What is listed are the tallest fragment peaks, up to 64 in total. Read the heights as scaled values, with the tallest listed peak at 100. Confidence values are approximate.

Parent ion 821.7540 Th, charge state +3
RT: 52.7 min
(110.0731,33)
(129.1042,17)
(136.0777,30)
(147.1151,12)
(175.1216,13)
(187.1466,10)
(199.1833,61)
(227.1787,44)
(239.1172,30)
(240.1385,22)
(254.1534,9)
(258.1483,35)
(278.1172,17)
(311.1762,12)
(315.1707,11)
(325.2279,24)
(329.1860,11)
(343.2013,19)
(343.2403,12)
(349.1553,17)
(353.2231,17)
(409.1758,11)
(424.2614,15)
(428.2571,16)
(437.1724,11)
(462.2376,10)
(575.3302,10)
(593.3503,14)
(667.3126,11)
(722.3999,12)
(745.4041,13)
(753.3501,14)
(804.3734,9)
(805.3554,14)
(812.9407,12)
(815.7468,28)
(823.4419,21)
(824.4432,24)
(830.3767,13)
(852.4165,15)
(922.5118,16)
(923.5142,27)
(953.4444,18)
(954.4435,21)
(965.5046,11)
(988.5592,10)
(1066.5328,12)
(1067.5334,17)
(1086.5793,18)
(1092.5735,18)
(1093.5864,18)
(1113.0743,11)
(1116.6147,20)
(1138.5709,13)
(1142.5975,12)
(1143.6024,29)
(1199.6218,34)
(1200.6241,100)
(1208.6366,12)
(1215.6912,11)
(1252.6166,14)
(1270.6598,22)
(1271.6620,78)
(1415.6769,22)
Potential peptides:
* HTAIEDYPTNIDKIVSEEGFGK - 90%
Modifications: none
Calculated mass: 2462.1965 Da
Intensity explained: 20%
Backbone bonds with an ion: 9 of 21
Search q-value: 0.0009
From protein: DUF1846 domain-containing protein (RAK27_14905, A0AAW9JT05)
Location: 139-160
Neutral mass: 2462.240 Da
Peak identities: 147.1151 y1, 753.3501 y7, 852.4165 y8, 965.5046 y9, 1093.5864 y10, 1208.6366 y11, 1113.0743 y20^2+, 239.1172 b2, 667.3126 b6, 830.3767 b7, 129.1042 y1-H2O, 815.7468 parent-H2O^3+, 110.0731 immonium H, 136.0777 immonium Y
Probably mixed in: VGTIAGGYVTEGFITR [z=2] - 175.1216 y1, 258.1483 b3, 593.3503 y5, 823.4419 y7, 922.5118 y8, 1142.5975 y10, 1199.6218 y11, 1270.6598 y12

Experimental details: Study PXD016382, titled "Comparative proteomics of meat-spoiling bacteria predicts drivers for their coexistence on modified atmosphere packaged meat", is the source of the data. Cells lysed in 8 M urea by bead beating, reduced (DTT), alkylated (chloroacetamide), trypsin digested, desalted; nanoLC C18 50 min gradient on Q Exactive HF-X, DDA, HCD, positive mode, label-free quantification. Conditions of this sample: material: bacterial cells; medium: meat simulation medium; time: exponential growth phase. The proteins had been digested by trypsin. Data were collected with HCD fragmentation on Q Exactive HF-X.